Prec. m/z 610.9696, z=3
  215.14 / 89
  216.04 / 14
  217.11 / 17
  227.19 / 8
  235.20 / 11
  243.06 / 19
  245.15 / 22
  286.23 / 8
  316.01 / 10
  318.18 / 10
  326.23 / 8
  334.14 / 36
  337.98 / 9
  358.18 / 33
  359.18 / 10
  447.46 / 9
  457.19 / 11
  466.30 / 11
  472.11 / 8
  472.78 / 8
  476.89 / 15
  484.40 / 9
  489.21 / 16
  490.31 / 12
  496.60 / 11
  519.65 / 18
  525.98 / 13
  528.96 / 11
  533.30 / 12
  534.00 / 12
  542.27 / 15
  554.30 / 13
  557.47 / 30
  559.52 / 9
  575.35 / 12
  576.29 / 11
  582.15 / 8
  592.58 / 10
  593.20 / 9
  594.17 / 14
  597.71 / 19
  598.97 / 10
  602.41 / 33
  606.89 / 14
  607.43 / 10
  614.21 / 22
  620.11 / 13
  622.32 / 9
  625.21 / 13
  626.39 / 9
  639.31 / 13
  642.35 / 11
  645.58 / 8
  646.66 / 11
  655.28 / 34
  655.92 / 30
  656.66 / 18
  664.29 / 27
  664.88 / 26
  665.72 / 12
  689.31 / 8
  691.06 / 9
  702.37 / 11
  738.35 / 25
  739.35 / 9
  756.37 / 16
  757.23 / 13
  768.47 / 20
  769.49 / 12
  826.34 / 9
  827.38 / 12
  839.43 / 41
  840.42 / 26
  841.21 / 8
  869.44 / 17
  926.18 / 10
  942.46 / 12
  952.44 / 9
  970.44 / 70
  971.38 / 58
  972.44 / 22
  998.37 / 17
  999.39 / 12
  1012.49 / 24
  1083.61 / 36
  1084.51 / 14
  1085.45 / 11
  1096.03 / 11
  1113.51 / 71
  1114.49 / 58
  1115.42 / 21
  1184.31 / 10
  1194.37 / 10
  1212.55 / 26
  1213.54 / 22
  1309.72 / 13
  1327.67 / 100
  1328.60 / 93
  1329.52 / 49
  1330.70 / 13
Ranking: {"TLTSVHEAMLEDVAFPA": "99%"}
PTMs: none
Formula: C81H127N19O27S
Theoretical neutral mass: 1829.8870 Da
Precursor mass error: +0.0 ppm
Explained intensity: 35%
Bond coverage: 9 of 16
Neutral mass: 1829.887 Da
Assigned peaks: 1327.67: b12, 1328.60: b12 isotope, 215.14: b2, 970.44: b9, 839.43: b8, 334.14: y3, 1083.61: b10, 655.28: b12-H2O²⁺, 664.29: b12²⁺, 1212.55: b11, 840.42: b8 isotope, 1213.54: b11 isotope, 768.47: b7, 542.27: b10²⁺, 1084.51: b10 isotope, 606.89: b11²⁺, 639.31: b6, 769.49: b7 isotope, 952.44: b9-H2O

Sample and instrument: Origin (species): Arabidopsis thaliana. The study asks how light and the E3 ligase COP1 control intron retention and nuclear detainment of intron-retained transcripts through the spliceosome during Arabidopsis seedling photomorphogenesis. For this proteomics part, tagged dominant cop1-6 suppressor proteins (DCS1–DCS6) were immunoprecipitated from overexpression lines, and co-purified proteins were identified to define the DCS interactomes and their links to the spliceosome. The sample: genotype: DCS6 overexpression (YFP tag); treatment: immunoprecipitation bait DCS6 (YFP tag). The proteins underwent trypsin digestion. For these measurements the instrument was Orbitrap Fusion and fragmentation was done by HCD. Fragment tolerance: 0.5 m/z.